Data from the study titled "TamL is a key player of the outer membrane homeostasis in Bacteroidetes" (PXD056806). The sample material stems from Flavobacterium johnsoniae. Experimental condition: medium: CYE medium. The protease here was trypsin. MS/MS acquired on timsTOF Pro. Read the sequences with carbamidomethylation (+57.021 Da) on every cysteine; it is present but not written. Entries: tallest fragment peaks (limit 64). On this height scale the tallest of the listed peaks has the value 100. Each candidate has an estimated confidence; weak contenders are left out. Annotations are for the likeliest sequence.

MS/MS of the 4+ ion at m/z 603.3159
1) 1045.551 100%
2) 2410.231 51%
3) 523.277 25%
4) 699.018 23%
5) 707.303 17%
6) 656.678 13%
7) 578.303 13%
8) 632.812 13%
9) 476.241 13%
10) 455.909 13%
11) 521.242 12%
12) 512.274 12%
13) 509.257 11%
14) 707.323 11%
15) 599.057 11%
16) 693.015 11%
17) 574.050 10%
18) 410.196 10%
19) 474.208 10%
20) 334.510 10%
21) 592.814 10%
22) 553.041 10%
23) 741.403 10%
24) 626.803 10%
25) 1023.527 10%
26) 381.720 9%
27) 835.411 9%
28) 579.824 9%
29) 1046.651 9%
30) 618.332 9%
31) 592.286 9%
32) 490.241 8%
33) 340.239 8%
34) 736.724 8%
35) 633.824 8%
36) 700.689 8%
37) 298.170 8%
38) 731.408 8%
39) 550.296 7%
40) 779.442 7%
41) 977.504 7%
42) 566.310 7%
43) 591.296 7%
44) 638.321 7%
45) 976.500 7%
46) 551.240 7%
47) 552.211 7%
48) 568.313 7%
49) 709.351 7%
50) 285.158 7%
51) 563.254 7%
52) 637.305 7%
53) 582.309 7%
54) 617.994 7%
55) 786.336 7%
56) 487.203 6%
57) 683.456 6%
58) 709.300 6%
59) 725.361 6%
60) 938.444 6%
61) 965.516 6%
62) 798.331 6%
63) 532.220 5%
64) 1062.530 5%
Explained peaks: y4 = 521.24; y6 = 707.32; y7 = 835.41; y9 = 1045.55; y9(2+) = 523.28; y10(2+) = 579.82; y16(3+) = 617.99; y18(3+) = 699.02; y19(3+) = 736.72; b10(2+) = 591.30; b11(2+) = 626.80; b12(3+) = 455.91; y13-18(2+) = 731.41; b3-18 = 298.17; p-17(4+) = 599.06; y16(3+) isotope = 618.33
Suggested sequence: TTIENEKDLHAIPIKGENMTR
P(correct): 90%
Molecular formula: C102H172N30O35S
Precursor mass error: +0.9 ppm
Intensity explained: 37%
Bond coverage: 9 of 20
Order not fixed by the main ion series: E4-N5, E6-H10, P13-I14, G16-E17, N18-R21